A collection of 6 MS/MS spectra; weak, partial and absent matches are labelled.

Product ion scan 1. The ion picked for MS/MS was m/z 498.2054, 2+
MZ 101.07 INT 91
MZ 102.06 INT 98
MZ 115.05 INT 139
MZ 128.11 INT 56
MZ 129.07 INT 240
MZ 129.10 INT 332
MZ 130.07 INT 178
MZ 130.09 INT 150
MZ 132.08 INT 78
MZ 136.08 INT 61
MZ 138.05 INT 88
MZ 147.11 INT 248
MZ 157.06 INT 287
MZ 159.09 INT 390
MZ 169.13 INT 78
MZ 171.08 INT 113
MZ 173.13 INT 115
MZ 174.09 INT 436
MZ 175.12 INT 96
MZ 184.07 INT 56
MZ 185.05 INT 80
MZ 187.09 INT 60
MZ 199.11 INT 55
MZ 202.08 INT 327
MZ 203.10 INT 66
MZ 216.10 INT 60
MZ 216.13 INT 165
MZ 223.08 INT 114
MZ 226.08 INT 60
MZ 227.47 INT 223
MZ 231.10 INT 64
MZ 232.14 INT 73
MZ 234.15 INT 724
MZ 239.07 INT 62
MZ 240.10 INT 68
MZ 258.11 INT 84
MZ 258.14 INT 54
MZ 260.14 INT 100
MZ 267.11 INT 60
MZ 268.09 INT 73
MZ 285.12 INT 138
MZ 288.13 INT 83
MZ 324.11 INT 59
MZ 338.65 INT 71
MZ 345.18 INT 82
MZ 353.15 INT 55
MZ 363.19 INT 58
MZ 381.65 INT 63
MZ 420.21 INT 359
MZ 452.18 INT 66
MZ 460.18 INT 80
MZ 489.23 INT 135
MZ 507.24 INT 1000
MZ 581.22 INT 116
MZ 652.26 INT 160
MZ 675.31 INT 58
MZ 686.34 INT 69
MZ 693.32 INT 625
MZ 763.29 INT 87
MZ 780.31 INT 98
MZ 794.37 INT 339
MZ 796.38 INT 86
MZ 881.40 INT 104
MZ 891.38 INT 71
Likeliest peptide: TNQAEQC[Methylthio]R
Conf.: probable, 90%
Other possibilities: none
Protein's organism: Homo sapiens; Stretches of unproven order: T1-N2
Peak identities:
ion	m/z
immonium Q	101.07
immonium E	102.06
y1	175.12
b2	216.10
y2	324.11
y6-H2O++	381.65
y3	452.18
y4	581.22
y5	652.26
y6-NH3	763.29
y6	780.31

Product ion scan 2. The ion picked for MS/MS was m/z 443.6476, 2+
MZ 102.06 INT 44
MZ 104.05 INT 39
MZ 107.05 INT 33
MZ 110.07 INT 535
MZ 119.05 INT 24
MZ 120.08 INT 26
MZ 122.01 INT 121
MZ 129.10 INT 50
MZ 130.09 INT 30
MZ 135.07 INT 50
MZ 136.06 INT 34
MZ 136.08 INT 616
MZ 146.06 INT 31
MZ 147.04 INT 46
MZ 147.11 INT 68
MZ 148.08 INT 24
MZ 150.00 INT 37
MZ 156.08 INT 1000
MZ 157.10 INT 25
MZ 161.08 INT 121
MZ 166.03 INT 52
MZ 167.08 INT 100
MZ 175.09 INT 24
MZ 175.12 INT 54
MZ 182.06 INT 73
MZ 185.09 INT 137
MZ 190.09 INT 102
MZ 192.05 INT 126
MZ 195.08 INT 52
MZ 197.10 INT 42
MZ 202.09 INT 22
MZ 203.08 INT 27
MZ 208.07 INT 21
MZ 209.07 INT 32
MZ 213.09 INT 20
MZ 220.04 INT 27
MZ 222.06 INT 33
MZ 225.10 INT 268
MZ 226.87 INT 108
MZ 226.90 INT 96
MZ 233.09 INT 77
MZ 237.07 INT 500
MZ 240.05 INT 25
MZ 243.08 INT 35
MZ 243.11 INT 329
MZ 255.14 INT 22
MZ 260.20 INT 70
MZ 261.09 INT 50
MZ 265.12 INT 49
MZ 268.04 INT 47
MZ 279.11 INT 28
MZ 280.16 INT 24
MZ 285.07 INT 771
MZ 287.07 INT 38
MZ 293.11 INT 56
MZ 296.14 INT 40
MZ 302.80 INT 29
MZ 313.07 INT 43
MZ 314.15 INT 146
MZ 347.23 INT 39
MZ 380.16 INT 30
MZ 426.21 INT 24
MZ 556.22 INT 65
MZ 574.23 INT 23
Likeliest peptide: C[Methylthio]YEMASH
Conf.: probable, 90%
Other possibilities: none
Protein's organism: Homo sapiens; Stretches of unproven order: C1-Y2, E3-M4
Peak identities:
ion	m/z
immonium E	102.06
immonium M	104.05
immonium H	110.07
a1	122.01
immonium Y	136.08
y1	156.08
MA-CO internal	175.09
MA internal	203.08
y2-H2O	225.10
EM-CO internal	233.09
EM-H2O internal	243.08
y2	243.11
EM internal	261.09
YE-CO internal	265.12
a2	285.07
YE internal	293.11
y3-H2O	296.14
b2	313.07
y3	314.15
y5-H2O	556.22
y5	574.23

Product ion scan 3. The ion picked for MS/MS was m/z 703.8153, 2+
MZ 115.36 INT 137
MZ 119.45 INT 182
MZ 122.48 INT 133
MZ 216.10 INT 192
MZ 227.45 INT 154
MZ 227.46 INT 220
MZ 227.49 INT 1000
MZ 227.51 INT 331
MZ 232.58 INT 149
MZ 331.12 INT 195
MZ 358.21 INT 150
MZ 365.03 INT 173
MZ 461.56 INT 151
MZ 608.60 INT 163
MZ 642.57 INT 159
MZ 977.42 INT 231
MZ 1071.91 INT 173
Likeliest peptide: SQDVNC[Methylthio]VAWNPK
Conf.: favoured, 70%
Other possibilities: none of these [outside chance, 30%]
Peak identities:
ion	m/z
b2	216.10
b3	331.12
y3	358.21
y8	977.42

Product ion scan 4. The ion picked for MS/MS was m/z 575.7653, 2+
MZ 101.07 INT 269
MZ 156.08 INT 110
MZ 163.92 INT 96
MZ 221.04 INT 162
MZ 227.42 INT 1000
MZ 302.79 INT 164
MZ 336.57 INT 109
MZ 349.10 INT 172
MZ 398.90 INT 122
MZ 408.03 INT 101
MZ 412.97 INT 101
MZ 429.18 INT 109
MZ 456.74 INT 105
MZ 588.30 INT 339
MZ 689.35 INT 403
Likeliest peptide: C[Methylthio]AQITPEQSK
Conf.: probable, 90%
Other possibilities: none
Stretches of unproven order: C1-A2, P6-K10
Peak identities:
ion	m/z
immonium Q	101.07
b2	221.04
b3	349.10
y8-H2O++	456.74
y5	588.30
y6	689.35

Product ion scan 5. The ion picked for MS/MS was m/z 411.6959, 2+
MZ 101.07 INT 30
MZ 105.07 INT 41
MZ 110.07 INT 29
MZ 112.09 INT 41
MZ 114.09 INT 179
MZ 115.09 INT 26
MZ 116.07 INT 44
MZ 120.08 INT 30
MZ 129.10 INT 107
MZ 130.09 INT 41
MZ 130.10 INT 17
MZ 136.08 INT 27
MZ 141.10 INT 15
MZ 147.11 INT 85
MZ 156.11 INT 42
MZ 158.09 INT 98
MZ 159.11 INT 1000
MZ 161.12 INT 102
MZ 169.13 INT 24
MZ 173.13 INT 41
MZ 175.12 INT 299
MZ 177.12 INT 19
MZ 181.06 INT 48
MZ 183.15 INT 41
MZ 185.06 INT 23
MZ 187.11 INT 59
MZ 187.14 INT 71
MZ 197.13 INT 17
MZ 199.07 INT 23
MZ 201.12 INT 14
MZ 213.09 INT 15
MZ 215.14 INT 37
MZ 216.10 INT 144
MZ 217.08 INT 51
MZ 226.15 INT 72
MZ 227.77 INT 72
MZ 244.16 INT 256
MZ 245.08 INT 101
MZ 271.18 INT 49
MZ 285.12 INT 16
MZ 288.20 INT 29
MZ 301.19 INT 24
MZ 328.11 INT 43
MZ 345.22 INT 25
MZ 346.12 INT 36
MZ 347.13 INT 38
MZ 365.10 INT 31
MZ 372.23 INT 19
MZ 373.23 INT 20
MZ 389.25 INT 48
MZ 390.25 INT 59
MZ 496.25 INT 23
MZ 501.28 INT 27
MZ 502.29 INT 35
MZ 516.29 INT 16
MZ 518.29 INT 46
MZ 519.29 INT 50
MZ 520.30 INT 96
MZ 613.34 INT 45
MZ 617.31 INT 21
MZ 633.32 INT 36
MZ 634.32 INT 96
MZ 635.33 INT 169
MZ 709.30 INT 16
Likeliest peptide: ISQC[Methylthio]TPK
Conf.: favoured, 70%
Other possibilities: none of these [outside chance, 30%]
Peak identities:
ion	m/z
immonium Q	101.07
y1-H2O	129.10
y1-NH3	130.09
y1	147.11
a2	173.13
b2	201.12
y2-H2O	226.15
y2	244.16
a3	301.19
y3	345.22
y6	709.30

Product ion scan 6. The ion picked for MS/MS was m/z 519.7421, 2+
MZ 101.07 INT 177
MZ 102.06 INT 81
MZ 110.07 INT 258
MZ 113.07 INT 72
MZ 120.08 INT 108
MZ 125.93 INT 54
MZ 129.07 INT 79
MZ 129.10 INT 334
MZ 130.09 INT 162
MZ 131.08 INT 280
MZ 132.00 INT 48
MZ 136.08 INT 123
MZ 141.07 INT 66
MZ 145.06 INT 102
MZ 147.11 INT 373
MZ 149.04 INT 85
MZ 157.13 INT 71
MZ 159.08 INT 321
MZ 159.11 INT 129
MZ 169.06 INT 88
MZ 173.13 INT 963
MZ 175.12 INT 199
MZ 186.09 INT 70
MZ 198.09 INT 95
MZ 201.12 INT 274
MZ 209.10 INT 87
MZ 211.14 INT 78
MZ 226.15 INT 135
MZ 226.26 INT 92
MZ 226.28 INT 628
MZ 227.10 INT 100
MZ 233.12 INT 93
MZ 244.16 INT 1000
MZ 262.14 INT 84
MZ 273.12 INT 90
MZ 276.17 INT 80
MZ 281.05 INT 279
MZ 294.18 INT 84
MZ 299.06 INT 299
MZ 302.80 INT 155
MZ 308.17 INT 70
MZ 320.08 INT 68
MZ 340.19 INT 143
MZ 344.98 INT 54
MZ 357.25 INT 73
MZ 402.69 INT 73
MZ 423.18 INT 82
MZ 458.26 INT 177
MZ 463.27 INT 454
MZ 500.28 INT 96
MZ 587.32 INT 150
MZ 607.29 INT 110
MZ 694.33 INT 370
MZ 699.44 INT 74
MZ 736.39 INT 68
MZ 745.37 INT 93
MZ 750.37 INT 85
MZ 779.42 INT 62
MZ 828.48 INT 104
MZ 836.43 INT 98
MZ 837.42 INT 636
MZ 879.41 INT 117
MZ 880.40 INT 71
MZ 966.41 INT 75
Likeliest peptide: ASGQSC[Methylthio]TLPK selected as M+1
Conf.: secure, 99%
Other possibilities: none
Protein's organism: Homo sapiens; Stretches of unproven order: A1-S2, G3-Q4, C6-T7
Peak identities:
ion	m/z
immonium Q	101.07
y1-H2O	129.10
y1-NH3	130.09
a2	131.08
b2-H2O	141.07
y1	147.11
b2	159.08
b3-H2O	198.09
y2-H2O	226.15
y2	244.16
SGQ internal	273.12
y3	357.25
y7-H2O++	402.69
y5	607.29
y6	694.33
y8	879.41

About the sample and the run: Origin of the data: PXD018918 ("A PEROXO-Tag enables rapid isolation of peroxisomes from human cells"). The biological source of the sample is Homo sapiens. Conditions of this sample: strain: HEK293T; material: whole-cell lysate; extract: none (whole-cell digest); pool: Control-PEROXO and HA-PEROXO cells combined, high pH fractionated. The protease used was trypsin. These spectra were measured on Q Exactive HF-X.